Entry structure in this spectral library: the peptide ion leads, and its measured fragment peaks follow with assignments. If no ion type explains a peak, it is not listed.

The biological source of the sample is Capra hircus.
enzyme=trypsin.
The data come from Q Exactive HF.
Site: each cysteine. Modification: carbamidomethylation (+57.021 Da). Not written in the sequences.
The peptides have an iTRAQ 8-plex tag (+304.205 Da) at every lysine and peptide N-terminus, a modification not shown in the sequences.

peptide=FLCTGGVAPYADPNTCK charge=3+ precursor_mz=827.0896
133.043 <75> (immonium C(cam))
136.076 <188> (immonium Y)
169.098 <83> (int AP)
184.108 <55> (int PN-CO)
212.103 <213> (int PN)
216.098 <72> (int NT)
233.129 <566> (int PY-CO)
261.124 <373> (int PY)
305.209 <161> (whole tag)
313.148 <85> (int PNT)
332.161 <223> (int APY)
350.136 <83> (int YAD)
404.717 <73> (y4-H2O(2+))
424.285 <135> (a1)
447.187 <409> (int PYAD)
451.322 <293> (y1)
452.278 <586> (b1)
453.242 <80> (y5-H2O(2+))
453.736 <93> (y5-NH3(2+))
462.248 <145> (y5(2+))
537.367 <74> (a2)
565.361 <409> (b2)
611.346 <248> (y2)
697.395 <69> (a3)
712.395 <241> (y3)
725.391 <213> (b3)
808.427 <58> (b4-H2O)
809.410 <65> (y4-NH3)
883.459 <165> (b5)
905.476 <55> (y5-H2O)
906.464 <71> (y5-NH3)
912.490 <86> (a6)
922.480 <105> (b6-H2O)
923.488 <661> (y5)
940.483 <999> (b6)
1011.554 <239> (a7)
1038.530 <151> (y6)
1039.550 <451> (b7)
1109.560 <95> (y7)
1110.589 <400> (b8)
1369.675 <55> (y9)
Assignment confidence: near certain, 99%

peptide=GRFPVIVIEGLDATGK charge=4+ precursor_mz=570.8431
102.055 <82> (immonium E)
143.118 <118> (int GL-CO)
159.077 <65> (int TG)
171.113 <70> (int GL)
173.091 <51> (int AT)
187.071 <49> (int EG)
243.134 <53> (int IE)
300.155 <48> (int IEG)
415.178 <36> (int EGLD)
431.263 <349> (b5(2+))
451.314 <145> (y1)
487.807 <619> (b6(2+))
508.336 <413> (y2)
537.340 <999> (b7(2+))
593.884 <206> (b8(2+))
609.382 <127> (y3)
658.405 <109> (b9(2+))
658.909 <115> (b9(2+) isotope)
662.413 <40> (y4-H2O)
677.908 <45> (b10-H2O(2+))
686.912 <238> (b10(2+))
861.513 <166> (b5)
946.612 <80> (a6)
974.600 <190> (b6)
1045.676 <71> (a7)
1073.677 <147> (b7)
Assignment confidence: near certain, 99%

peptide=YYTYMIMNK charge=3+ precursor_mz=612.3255
104.053 <507> (immonium M)
136.076 <999> (immonium Y)
217.136 <102> (int MI-CO)
245.132 <21> (int MI)
247.108 <43> (int YT-H2O)
265.118 <37> (int YT)
305.209 <152> (whole tag)
440.279 <96> (a1)
451.315 <225> (y1)
468.272 <484> (b1)
548.335 <51> (y2-NH3)
565.358 <213> (y2)
603.343 <72> (a2)
631.336 <225> (b2)
696.397 <174> (y3)
704.391 <51> (a3)
714.373 <398> (b3-H2O)
732.384 <321> (b3)
809.478 <35> (y4)
867.453 <117> (a4)
877.434 <150> (b4-H2O)
895.446 <255> (b4)
998.496 <24> (a5)
1026.490 <117> (b5)
Assignment confidence: near certain, 99%

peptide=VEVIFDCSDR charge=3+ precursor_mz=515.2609
175.119 <527> (y1)
404.279 <486> (b1)
533.316 <999> (b2)
537.208 <462> (y4)
632.390 <339> (b3)
652.234 <234> (y5)
799.315 <415> (y6)
Assignment confidence: near certain, 99%